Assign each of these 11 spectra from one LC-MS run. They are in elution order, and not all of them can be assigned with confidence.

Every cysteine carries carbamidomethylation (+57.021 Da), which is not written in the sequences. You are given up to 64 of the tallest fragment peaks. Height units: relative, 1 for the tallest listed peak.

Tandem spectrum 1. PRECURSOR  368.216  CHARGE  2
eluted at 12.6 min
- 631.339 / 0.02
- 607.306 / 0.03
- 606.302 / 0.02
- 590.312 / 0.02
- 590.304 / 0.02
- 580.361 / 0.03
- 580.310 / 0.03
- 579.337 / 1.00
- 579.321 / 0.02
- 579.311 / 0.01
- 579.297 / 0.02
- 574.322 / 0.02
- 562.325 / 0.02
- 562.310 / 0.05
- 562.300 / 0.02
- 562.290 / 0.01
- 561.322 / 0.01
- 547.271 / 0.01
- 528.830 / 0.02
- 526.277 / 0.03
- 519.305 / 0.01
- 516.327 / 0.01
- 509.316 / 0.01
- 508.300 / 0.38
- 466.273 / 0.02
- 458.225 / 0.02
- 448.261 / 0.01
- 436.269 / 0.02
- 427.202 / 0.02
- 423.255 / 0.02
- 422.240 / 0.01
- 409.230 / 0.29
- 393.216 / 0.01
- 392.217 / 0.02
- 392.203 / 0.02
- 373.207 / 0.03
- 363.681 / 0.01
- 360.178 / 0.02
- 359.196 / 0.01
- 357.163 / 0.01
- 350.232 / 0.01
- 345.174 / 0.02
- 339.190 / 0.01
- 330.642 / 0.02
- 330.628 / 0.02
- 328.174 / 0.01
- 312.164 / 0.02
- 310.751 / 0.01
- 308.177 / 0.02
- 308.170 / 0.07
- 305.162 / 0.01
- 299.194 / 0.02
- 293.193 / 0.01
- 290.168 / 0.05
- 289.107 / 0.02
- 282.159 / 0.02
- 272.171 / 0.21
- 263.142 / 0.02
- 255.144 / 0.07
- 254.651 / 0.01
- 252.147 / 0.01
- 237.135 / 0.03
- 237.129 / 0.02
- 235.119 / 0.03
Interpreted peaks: -
Possible sequences: no confident match

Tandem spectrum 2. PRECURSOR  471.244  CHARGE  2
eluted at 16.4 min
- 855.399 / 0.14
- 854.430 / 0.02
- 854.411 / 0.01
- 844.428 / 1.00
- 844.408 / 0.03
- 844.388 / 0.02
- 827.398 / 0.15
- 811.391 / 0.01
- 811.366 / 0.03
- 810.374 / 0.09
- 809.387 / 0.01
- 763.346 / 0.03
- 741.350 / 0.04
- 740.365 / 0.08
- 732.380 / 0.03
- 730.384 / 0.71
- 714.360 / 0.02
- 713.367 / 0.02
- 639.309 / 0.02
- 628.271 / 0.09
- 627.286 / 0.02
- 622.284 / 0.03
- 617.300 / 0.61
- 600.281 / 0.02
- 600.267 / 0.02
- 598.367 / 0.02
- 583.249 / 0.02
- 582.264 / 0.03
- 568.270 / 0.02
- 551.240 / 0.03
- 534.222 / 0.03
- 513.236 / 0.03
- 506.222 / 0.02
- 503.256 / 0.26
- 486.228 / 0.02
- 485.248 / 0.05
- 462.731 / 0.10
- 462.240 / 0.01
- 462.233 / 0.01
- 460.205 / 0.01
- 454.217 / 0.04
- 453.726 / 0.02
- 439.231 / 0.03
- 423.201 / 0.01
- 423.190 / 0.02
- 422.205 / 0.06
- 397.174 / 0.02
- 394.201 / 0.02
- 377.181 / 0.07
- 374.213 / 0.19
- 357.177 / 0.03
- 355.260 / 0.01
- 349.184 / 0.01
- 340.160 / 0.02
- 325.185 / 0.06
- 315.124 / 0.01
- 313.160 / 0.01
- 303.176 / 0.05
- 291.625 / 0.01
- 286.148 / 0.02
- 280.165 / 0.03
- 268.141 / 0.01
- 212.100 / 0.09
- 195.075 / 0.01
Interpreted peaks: -
Possible sequences: not identified

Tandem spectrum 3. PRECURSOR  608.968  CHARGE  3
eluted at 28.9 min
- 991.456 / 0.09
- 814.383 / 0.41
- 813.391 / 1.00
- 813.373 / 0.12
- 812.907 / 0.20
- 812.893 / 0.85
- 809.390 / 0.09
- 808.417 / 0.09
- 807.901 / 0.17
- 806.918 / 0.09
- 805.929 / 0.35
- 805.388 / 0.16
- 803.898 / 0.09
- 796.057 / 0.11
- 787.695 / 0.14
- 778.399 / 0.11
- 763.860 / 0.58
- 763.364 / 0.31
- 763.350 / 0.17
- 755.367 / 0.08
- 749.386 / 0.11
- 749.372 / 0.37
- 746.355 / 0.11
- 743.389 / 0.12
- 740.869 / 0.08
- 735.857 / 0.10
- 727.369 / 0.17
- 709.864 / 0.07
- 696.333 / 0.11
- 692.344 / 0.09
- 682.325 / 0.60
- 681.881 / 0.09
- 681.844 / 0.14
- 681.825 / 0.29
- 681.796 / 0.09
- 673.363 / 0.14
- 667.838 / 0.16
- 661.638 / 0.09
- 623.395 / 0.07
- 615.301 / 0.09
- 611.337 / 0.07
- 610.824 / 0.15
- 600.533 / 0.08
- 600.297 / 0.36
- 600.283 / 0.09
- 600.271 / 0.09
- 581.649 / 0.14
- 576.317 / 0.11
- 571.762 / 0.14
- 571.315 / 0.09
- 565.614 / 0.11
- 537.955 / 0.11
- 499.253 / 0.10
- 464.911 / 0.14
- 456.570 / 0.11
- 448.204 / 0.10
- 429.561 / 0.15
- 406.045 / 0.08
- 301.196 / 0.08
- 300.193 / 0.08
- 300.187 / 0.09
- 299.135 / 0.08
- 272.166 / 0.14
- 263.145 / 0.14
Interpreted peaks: -
Possible sequences: no reliable match

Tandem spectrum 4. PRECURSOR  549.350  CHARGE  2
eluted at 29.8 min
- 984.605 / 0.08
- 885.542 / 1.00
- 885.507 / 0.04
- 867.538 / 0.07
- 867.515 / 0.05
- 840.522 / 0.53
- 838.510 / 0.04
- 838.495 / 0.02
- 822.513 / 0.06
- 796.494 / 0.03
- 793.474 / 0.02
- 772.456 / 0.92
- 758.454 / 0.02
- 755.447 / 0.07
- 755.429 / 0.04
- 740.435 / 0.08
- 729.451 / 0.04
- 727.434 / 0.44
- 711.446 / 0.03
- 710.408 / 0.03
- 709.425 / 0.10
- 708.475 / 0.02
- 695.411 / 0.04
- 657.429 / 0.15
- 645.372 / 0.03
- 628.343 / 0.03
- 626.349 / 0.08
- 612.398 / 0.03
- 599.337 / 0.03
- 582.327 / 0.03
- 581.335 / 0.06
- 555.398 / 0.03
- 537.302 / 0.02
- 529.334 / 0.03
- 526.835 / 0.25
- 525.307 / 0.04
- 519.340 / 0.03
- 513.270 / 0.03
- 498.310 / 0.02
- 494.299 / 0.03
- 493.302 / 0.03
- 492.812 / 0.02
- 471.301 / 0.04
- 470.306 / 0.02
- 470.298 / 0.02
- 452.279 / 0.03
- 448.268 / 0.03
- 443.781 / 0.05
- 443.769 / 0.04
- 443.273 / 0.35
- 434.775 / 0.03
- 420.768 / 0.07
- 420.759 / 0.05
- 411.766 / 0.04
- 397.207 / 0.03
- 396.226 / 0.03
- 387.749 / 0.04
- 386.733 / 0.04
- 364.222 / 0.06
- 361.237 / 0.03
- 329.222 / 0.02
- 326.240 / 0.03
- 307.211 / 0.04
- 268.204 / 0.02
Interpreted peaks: -
Possible sequences: not identified

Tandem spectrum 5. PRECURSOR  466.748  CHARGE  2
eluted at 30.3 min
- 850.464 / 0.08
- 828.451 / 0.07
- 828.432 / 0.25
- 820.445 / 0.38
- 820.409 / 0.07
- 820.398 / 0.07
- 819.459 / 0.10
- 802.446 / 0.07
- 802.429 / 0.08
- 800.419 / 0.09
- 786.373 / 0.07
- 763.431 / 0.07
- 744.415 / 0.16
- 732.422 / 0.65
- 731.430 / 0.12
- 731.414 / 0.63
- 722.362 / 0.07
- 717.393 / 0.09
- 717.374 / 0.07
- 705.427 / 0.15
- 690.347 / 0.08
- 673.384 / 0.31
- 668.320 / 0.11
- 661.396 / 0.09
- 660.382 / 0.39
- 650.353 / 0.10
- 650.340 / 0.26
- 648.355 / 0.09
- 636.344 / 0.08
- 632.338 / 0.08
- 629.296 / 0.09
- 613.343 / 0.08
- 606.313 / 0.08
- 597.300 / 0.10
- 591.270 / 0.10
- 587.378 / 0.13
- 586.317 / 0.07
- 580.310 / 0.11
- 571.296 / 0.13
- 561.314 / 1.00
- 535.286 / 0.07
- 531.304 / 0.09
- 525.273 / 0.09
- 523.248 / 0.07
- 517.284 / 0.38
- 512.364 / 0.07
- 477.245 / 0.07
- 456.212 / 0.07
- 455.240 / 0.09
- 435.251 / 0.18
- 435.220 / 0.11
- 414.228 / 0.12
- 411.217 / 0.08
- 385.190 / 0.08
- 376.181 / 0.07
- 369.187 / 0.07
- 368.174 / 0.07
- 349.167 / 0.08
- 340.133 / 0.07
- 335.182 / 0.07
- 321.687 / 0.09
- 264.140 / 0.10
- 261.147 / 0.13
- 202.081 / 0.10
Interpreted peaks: -
Possible sequences: none found

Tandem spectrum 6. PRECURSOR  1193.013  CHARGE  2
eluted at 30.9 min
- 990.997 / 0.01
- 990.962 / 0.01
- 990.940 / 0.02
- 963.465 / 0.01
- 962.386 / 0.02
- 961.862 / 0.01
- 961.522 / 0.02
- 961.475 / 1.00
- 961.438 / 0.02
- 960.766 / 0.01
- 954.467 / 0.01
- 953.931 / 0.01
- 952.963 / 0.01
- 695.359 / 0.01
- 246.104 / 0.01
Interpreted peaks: -
Possible sequences: not identified

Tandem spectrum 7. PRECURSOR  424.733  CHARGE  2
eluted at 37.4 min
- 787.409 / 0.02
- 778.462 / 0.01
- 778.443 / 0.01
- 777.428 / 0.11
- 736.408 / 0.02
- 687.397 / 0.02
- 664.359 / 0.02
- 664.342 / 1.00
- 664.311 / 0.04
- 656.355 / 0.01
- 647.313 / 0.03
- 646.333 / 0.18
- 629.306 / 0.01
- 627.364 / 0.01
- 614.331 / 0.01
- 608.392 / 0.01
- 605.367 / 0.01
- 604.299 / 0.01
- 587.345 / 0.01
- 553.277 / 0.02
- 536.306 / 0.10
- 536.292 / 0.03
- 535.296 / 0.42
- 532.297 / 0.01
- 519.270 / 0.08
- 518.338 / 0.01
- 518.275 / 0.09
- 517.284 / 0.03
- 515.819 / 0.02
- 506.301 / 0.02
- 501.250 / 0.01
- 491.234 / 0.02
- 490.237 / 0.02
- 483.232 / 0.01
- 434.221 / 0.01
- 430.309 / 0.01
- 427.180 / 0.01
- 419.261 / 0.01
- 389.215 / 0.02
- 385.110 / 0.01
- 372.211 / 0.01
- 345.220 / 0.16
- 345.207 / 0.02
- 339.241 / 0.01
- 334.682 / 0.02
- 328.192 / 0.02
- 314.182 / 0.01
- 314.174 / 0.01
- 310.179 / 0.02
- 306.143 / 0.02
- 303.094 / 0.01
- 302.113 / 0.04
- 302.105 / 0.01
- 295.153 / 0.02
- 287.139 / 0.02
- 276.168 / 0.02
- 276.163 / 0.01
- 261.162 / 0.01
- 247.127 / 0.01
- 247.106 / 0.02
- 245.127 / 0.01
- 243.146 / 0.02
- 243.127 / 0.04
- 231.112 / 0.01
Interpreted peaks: -
Possible sequences: not identified

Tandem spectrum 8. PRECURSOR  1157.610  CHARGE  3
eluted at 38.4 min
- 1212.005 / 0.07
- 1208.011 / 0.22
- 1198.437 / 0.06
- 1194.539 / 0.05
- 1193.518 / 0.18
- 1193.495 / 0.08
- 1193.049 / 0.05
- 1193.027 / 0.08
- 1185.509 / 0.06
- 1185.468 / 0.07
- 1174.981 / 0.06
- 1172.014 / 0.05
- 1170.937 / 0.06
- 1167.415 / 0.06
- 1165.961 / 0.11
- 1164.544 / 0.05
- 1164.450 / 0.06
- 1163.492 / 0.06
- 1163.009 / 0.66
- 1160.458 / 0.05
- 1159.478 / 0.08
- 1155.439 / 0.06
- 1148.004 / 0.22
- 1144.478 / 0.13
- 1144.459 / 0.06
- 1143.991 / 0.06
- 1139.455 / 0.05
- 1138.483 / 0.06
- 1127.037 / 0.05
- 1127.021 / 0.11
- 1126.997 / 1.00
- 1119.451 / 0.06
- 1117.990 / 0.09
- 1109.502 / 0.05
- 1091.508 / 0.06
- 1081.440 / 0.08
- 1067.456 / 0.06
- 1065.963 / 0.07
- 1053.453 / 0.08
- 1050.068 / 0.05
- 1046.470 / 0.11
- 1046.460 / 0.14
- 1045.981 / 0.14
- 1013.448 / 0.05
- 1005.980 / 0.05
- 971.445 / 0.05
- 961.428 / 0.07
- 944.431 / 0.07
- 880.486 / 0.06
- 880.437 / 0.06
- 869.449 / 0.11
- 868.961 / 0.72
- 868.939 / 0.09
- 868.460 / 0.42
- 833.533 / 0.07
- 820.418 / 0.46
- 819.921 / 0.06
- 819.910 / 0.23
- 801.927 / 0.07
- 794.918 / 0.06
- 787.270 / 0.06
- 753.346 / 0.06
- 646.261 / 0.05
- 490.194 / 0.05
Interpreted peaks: -
Possible sequences: unassigned

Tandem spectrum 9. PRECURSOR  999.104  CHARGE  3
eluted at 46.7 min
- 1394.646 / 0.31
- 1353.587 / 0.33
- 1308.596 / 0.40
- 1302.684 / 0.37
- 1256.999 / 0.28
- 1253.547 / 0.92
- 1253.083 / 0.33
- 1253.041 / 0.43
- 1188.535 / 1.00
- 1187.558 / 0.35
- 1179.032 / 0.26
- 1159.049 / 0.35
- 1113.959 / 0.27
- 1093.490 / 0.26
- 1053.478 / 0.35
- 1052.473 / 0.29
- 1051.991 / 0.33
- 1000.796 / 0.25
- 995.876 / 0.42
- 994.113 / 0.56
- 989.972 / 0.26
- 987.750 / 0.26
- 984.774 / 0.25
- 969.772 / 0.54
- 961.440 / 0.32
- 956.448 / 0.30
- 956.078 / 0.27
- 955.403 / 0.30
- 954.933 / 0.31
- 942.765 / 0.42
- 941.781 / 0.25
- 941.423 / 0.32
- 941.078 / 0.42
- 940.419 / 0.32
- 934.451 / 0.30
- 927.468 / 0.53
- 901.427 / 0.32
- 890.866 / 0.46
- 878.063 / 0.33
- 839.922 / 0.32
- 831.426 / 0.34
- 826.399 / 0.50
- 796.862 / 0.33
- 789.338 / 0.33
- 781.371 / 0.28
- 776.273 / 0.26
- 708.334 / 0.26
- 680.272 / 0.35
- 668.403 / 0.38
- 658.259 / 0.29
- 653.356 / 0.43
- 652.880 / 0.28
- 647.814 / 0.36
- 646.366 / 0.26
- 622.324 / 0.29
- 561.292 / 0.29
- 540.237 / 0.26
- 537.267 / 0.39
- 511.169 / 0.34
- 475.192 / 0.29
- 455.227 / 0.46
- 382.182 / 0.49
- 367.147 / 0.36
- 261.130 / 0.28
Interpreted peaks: -
Possible sequences: unassigned

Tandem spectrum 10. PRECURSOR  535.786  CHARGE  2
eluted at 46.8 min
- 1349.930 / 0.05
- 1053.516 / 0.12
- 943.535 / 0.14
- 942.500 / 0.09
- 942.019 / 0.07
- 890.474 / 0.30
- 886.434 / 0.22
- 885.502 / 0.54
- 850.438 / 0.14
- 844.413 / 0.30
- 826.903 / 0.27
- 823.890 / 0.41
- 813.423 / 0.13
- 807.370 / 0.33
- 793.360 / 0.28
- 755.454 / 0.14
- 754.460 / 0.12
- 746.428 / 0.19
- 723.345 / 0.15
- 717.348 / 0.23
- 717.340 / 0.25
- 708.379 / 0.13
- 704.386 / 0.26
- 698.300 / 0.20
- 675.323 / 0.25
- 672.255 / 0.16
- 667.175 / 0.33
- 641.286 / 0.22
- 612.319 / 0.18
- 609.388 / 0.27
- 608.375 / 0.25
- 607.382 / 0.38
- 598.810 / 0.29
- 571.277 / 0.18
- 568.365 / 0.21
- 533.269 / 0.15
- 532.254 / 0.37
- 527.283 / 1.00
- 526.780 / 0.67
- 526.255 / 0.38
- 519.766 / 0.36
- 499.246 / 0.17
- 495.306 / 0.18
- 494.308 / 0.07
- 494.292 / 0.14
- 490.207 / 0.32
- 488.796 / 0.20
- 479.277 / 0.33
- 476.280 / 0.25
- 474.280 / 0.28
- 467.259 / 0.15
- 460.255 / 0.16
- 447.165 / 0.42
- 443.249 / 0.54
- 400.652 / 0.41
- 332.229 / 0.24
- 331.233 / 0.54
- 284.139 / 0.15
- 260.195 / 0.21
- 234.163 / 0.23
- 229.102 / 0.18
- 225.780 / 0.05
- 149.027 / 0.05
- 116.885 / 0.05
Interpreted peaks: y2 at 260.20 | y3 at 331.23 | y4 at 494.29 | y5 at 607.38 | y6 at 754.46 | y7 at 885.50 | y7++ at 443.25 | y8 at 942.50 | b4-NH3 at 447.17 | b7-H2O at 793.36 | parent-H2O++ at 526.78 | parent-NH3++ at 527.28
Possible sequences:
1. QGMFIYAIK [0.90]

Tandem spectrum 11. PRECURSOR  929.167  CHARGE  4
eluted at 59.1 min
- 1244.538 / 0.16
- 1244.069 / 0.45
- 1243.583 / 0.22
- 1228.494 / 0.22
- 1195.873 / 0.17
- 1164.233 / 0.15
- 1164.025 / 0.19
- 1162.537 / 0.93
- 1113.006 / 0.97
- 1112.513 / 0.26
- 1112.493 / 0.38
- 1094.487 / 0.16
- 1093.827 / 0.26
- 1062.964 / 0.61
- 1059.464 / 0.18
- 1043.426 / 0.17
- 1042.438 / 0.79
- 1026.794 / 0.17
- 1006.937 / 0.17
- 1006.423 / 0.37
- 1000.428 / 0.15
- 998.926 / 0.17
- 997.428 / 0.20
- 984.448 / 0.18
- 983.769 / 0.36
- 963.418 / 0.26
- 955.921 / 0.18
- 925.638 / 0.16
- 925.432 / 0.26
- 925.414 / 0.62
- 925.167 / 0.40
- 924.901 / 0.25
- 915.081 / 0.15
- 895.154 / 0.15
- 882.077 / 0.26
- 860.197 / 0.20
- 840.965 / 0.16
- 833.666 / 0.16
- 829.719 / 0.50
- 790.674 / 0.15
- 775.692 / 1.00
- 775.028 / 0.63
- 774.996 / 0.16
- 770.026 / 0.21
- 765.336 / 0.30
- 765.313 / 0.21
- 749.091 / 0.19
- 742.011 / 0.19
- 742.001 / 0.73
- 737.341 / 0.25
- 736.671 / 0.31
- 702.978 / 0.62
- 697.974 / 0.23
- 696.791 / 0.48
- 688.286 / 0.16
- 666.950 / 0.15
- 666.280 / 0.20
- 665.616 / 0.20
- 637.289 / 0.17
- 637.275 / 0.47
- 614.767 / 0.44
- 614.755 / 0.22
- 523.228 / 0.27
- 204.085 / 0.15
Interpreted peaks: y4 at 523.23 | y5 at 637.28 | y6 at 765.34 | y8 at 1042.44 | y9 at 1228.49 | y9++ at 614.77 | b19++ at 1006.42 | b20++ at 1062.96 | b21++ at 1112.49 | b21+++ at 742.00 | b22+++ at 775.03 | b23++ at 1243.58 | b26+++ at 983.77 | b19-H2O++ at 997.43 | parent-NH3++++ at 924.90
Possible sequences:
1. MYFLTAHHCGM[Oxidation]GTASTAASIVVYWNYQNSTCR [0.50]
2. M[Oxidation]YFLTAHHCGMGTASTAASIVVYWNYQNSTCR [0.40]
The fragments leave the site open.

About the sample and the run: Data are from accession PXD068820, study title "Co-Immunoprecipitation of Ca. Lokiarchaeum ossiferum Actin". Sample source (organism): Candidatus Lokiarchaeum ossiferum. Sample conditions: material: formaldehyde-crosslinked cell lysate; treatment: IgG beads (control); extract: immunoprecipitation, on-bead digest. The proteins underwent trypsin digestion. The instrument in this experiment was timsTOF HT.